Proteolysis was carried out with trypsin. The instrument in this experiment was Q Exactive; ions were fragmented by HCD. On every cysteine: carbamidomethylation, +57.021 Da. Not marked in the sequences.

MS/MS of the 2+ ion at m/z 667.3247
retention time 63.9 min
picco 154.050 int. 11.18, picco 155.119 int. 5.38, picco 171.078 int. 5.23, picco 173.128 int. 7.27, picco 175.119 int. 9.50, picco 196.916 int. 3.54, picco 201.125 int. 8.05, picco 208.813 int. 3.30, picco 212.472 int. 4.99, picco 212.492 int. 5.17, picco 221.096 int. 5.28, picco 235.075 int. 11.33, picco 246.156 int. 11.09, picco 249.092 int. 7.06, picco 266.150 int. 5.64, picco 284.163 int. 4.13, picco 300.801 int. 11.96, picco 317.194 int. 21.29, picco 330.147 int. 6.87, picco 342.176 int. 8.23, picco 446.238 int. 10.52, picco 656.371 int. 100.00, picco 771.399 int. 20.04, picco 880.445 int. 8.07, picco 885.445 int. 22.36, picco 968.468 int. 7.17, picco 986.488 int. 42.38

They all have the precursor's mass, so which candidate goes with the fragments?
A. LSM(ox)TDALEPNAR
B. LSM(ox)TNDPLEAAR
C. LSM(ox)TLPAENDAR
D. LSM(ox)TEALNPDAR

(B)
Matched b and y ions stand at 5 for A, 9 for B, 5 for C and 5 for D.

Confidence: confident, 99%
Fragment matches: 175.119 -> y(1); 246.156 -> y(2); 317.194 -> y(3); 446.238 -> y(4); 656.371 -> y(6); 771.399 -> y(7); 885.445 -> y(8); 986.488 -> y(9); 201.125 -> b(2); 284.163 -> b(3)-CH4SO; 330.147 -> b(3)-H2O; 173.128 -> a(2); 221.096 -> M(ox)T-CO internal; 235.075 -> SM(ox) internal; 249.092 -> M(ox)T internal